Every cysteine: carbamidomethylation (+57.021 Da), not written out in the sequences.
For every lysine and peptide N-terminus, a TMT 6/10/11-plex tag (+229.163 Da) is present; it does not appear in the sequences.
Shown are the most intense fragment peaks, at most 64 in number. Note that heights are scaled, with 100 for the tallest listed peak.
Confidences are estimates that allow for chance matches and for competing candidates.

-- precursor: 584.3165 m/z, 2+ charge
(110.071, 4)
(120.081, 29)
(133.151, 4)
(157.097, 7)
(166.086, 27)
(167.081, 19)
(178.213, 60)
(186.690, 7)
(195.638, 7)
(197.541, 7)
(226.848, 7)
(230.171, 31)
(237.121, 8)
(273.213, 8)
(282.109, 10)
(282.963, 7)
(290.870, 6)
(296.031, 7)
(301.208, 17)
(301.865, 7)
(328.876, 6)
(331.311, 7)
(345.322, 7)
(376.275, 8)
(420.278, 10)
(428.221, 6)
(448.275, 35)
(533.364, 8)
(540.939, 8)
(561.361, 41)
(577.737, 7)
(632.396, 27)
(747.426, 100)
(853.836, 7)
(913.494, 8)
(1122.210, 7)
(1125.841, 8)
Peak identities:
mz,ion
166.086,y(1) +F
237.121,y(2) +A
301.208,b(1) +A
448.275,b(2) +F
561.361,b(3) +L
632.396,b(4) +A
747.426,b(5) +D
913.494,b(7)-H2O
273.213,a(1)
420.278,a(2)
533.364,a(3)
120.081,immonium F
230.171,intact tag
Candidate: AFLADPSAF, 0.99
Elemental formula: C53[13C]4H83N10[15N]O15
Calculated mass: 1166.6175 Da
Precursor mass error: +0.8 ppm
Intensity explained: 60%
Bond coverage: 7 of 8
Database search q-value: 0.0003
Cleavage: one end was not made by the enzyme

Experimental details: The material is from Mus musculus. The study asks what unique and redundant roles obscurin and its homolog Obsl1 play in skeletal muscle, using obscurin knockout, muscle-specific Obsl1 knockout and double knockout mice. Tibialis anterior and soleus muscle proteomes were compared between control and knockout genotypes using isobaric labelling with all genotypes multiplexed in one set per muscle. Experimental condition: run type: fraction series; material: tibialis anterior muscle. The proteins had been digested by trypsin. Spectra were recorded on LTQ Orbitrap Elite using HCD fragmentation.